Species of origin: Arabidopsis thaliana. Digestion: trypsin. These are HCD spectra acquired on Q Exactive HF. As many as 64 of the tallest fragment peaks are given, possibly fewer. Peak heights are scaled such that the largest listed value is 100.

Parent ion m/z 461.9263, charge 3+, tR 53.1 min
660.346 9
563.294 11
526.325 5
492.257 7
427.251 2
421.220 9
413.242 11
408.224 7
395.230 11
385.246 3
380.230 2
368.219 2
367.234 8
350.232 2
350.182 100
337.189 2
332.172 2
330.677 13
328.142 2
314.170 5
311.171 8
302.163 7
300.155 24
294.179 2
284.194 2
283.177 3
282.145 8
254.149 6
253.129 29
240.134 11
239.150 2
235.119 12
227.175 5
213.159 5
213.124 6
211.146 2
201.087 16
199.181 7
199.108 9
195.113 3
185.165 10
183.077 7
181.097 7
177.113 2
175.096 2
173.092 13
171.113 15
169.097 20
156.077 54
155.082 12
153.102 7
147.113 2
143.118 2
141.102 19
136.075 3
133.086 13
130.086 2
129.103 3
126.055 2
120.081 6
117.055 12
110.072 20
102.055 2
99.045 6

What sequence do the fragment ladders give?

The neutral mass is 1382.757 Da for the 3+ precursor at m/z 461.9263.

The y ions, taken from the C-terminus, build up from water plus a proton (19.018):
y1 156.077: +137.059 = H
y2 253.129: +97.052 = P
y3 350.182: +97.053 = P
y4 421.220: +71.038 = A
y5 492.257: +71.037 = A
y6 563.294: +71.037 = A
y7 660.346: +97.052 = P
Whole peptide (MH+) minus the last y ion: 723.42 = an unread stretch

b series, read from the N-terminus, beginning at a proton (1.007):
b2 201.087: +200.080 = possibly A + E, or C + P (order not shown)
b3 300.155: +99.068 = V
b4 413.242: +113.087 = L/I
b5 526.325: +113.083 = L/I

Given the precursor mass, the b ion at 526.325 and the y ion at 660.346 break bonds that are 198.10 apart: possibly P + T (order not shown)

Sequence with mass gaps: <gap 200.080>VLL<gap 198.10>PAAAPPH. Mass does not tell L from I, so L stands for either.

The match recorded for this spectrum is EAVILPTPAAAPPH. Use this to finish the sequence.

EA weighs 200.080, for the gap of 200.080.
PT weighs 198.100, for the gap of 198.10.
Its calculated mass is 1382.756 Da, and the precursor gives 1382.757.

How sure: firm
Peak annotations:
y1: 156.077
y2: 253.129
y3: 350.182
y4: 421.220
y5: 492.257
y6: 563.294
y7: 660.346
y7 2+: 330.677
b2: 201.087
b3: 300.155
b4: 413.242
b5: 526.325
y2-H2O: 235.119
y3-H2O: 332.172
b2-H2O: 183.077
b4-H2O: 395.230
a1: 102.055
a2: 173.092
a4: 385.246
int PA-CO: 141.102
int AV-CO: 143.118
int PA: 169.097
int AV: 171.113
int PT-H2O: 181.097
int VI-CO: 185.165
int PP: 195.113
int PT: 199.108
int IL-CO: 199.181
int LP: 211.146
int VI: 213.159
int IL: 227.175
int PAA: 240.134
int PAAA: 311.171
int AAPP: 337.189
int PAAAP: 408.224
immonium H: 110.072